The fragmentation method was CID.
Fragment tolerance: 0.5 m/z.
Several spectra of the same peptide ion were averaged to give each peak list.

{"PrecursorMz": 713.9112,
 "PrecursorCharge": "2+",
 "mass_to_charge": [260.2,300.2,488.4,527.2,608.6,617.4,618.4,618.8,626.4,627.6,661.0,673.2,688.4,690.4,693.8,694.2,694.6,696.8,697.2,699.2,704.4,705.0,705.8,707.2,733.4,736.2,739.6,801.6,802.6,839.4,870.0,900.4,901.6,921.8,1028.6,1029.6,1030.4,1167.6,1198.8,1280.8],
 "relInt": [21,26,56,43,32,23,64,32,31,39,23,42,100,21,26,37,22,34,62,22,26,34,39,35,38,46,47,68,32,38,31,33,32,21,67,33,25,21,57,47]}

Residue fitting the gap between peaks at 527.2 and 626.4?
A residue mass of 99.1, that of valine (V), matches the observed gap of 99.2.

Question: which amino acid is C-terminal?
Residue: lysine (K).

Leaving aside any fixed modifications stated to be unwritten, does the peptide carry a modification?
No, none.

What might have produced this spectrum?
VEAVQVLAEDLIK (99%)

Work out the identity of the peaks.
[(688.4, "y6"), (801.6, "y7"), (1028.6, "y9"), (1198.8, "y11"), (488.4, "y4"), (1280.8, "b12"), (739.6, "b7"), (527.2, "b5"), (705.8, "parent-17^2"), (705.0, "parent-18^2"), (1029.6, "y9 13C"), (900.4, "y8"), (802.6, "y7 13C"), (626.4, "b6"), (300.2, "b3"), (617.4, "y5"), (1167.6, "b11"), (260.2, "y2")]